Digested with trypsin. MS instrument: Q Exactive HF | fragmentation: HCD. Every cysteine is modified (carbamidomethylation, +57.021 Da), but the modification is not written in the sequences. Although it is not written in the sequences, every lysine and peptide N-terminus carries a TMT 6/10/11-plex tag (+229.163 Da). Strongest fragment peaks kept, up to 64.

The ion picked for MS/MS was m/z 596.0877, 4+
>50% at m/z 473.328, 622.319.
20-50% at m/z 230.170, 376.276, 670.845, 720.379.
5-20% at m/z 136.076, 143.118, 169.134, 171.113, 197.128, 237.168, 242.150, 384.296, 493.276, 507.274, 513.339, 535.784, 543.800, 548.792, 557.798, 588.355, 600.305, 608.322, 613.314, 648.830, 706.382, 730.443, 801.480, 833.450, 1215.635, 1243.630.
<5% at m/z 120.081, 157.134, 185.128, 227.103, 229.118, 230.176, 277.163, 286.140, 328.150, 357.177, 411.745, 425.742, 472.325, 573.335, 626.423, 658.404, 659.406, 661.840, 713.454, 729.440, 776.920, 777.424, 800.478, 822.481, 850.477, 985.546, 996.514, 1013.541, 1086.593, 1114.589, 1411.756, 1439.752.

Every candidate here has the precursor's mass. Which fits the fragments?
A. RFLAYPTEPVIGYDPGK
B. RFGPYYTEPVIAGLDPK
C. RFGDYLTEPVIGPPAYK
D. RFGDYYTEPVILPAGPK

Candidate B, RFGPYYTEPVIAGLDPK. Matched b and y fragment ions: 1 for A, 16 for B, 1 for C and 3 for D.

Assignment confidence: secure, 99%
Identified fragments:
120.081 → imm(F)
136.076 → imm(Y)
143.118 → internal-GL-CO
157.134 → internal-IA-CO
169.134 → internal-PV-CO
171.113 → internal-GL
185.128 → internal-IA
197.128 → internal-PV
227.103 → internal-EP
229.118 → internal-LD
230.170 → intact tag
237.168 → y2++
242.150 → internal-IAG
286.140 → internal-GLD
328.150 → internal-TEP
357.177 → internal-AGLD
376.276 → y1+
425.742 → b5++
473.328 → y2+
507.274 → b6++
548.792 → b7-H2O++
557.798 → b7++
573.335 → b3-NH3+
588.355 → y3+
613.314 → b8-H2O++
622.319 → b8++
661.840 → b9-H2O++
670.845 → b9++
720.379 → b10++
776.920 → b11++
777.424 → b11++ isotope
822.481 → a5+
833.450 → b5-NH3+
850.477 → b5+
985.546 → a6+
996.514 → b6-NH3+
1013.541 → b6+
1086.593 → a7+
1114.589 → b7+
1215.635 → a8+
1243.630 → b8+
1411.756 → a10+
1439.752 → b10+